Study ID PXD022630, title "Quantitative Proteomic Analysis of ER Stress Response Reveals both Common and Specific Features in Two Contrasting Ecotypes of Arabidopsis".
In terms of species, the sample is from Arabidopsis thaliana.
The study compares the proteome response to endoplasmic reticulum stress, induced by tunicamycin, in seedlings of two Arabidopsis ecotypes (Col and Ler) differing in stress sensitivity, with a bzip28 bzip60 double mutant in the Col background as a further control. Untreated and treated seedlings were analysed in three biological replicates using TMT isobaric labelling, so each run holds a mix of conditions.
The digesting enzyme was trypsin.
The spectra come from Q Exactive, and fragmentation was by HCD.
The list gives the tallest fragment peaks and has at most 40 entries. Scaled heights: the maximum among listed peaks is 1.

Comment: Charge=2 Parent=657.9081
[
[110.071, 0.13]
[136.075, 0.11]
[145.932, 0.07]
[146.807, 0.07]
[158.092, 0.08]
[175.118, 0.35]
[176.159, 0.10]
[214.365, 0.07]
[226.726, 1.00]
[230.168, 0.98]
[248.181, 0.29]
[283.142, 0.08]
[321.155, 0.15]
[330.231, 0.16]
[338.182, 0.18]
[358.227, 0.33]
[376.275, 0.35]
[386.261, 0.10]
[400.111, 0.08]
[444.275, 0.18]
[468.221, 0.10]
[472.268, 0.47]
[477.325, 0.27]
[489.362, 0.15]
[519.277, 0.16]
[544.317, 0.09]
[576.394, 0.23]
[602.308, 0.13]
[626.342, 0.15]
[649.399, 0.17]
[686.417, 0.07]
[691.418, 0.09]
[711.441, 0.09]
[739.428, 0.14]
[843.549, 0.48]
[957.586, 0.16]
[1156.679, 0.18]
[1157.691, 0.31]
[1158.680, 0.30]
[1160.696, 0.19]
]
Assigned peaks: 376.275 y1; 477.325 y2; 576.394 y3; 843.549 y6; 957.586 y7; 358.227 b1; 472.268 b2; 626.342 b4; 739.428 b5; 330.231 a1; 444.275 a2; 711.441 a5; 649.399 prec-17^2; 230.168 tag ion
Leading candidate: [TMT6plex]-QNPGLVTK[TMT6plex] [near certain, 99%]
Modified residues: a TMT 6/10/11-plex tag on the N-terminus and a TMT 6/10/11-plex tag on K8 | Chemical formula: C53[13C]8H105N13[15N]2O16 | Calculated monoisotopic mass: 1313.8073 Da | Precursor neutral mass: 1313.802 Da | Order taken from the database: P3-G4